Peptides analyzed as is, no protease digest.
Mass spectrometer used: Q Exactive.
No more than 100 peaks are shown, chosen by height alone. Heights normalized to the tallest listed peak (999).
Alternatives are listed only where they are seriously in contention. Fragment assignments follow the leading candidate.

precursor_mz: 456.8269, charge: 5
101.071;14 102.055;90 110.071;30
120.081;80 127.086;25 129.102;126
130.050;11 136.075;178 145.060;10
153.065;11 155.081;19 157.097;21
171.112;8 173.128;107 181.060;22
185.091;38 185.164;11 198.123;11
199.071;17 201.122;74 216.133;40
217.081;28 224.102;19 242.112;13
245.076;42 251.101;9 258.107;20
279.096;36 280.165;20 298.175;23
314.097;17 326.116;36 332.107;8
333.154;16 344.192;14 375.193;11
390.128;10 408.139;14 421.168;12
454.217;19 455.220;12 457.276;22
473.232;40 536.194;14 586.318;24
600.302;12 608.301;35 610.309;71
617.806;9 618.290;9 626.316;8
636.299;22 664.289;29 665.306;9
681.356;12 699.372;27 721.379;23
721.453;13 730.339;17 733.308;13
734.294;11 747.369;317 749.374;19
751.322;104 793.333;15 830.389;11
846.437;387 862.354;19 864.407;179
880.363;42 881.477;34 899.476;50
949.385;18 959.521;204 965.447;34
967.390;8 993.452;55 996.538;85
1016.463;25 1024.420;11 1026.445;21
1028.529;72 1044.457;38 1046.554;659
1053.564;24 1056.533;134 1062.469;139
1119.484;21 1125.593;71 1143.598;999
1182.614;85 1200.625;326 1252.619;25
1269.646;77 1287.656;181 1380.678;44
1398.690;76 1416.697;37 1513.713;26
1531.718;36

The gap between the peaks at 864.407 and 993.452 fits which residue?
The two peaks differ by 129.045; this matches glutamate (E), residue mass 129.043.

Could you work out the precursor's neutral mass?
That works out to 2279.098 Da: (m/z − 1.00728) × 5.

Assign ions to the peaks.
326.116 -> y2 +C(+57.02)F | 610.309 -> y4 +RK | 747.369 -> y5 +H | 846.437 -> y6 +V | 959.521 -> y7 +I | 1046.554 -> y8 +S | 1143.598 -> y9 +P | 1200.625 -> y10 +G | 1287.656 -> y11 +S | 1416.697 -> y12 +E | 1531.718 -> y13 +D | 201.122 -> b2 +IS | 586.318 -> b5 +KQE | 749.374 -> b6 +Y | 375.193 -> b6(2+) | 864.407 -> b7 +D | 993.452 -> b8 +E | 730.339 -> y5-NH3 | 1125.593 -> y9-H2O | 1182.614 -> y10-H2O | 1269.646 -> y11-H2O | 1398.690 -> y12-H2O | 1513.713 -> y13-H2O | 1062.469 -> b9-H2O | 1119.484 -> b10-H2O | 173.128 -> a2 | 965.447 -> a8 | 127.086 -> int. GP-CO | 145.060 -> int. SG | 155.081 -> int. GP | 157.097 -> int. PS-CO | 185.091 -> int. PS | 198.123 -> int. SK-H2O | 199.071 -> int. ES-H2O | 216.133 -> int. SK | 217.081 -> int. ES | 224.102 -> int. SGP-H2O | 242.112 -> int. SGP | 245.076 -> int. DE | 251.101 -> int. YD-CO | 258.107 -> int. QE | 279.096 -> int. YD | 280.165 -> int. PSI-H2O | 298.175 -> int. PSI | 314.097 -> int. DES-H2O | 332.107 -> int. DES | 344.192 -> int. SKQ | 390.128 -> int. EYD-H2O | 408.139 -> int. EYD | 421.168 -> int. QEY | 473.232 -> int. SKQE | 536.194 -> int. QEYD | 101.071 -> immonium Q | 102.055 -> immonium E | 110.071 -> immonium H | 120.081 -> immonium F | 136.075 -> immonium Y

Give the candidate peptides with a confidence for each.
  ISKQEYDESGPSIVHRKC(+57.02)F, probability 99%